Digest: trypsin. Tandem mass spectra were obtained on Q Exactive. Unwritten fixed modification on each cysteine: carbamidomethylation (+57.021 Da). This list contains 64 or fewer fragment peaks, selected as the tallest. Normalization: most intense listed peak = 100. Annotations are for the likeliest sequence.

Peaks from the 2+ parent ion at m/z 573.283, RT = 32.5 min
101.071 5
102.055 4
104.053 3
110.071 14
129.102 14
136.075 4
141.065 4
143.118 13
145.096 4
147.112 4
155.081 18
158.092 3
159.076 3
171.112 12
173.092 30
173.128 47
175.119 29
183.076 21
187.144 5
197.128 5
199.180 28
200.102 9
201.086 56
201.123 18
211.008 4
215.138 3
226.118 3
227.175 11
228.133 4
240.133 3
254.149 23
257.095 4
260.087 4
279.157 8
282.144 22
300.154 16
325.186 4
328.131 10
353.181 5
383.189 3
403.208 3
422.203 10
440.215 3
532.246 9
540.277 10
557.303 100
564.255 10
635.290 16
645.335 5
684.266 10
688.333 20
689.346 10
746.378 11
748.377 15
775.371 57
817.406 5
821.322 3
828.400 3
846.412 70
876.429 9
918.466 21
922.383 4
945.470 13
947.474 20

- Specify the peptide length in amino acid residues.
  A total of 11 residues.

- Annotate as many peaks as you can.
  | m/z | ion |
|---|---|
| 175.119 | y1 |
| 557.303 | y5 |
| 279.157 | y5++ |
| 688.333 | y6 |
| 775.371 | y7 |
| 846.412 | y8 |
| 945.470 | y9 |
| 201.086 | b2 |
| 300.154 | b3 |
| 158.092 | y1-NH3 |
| 540.277 | y5-NH3 |
| 828.400 | y8-H2O |
| 183.076 | b2-H2O |
| 282.144 | b3-H2O |
| 353.181 | b4-H2O |
| 440.215 | b5-H2O |
| 102.055 | a1 |
| 173.092 | a2 |
| 141.065 | int AS-H2O |
| 143.118 | int AV-CO |
| 155.081 | int PG |
| 159.076 | int AS |
| 171.112 | int AV |
| 254.149 | int PGV |
| 383.189 | int PGVE |
| 104.053 | M immonium |

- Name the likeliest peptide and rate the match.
  EAVASMPGVER [0.99]

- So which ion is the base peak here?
  The signal at m/z 557.303 is annotated y5: the last 5 residues (PGVER), charge 1+.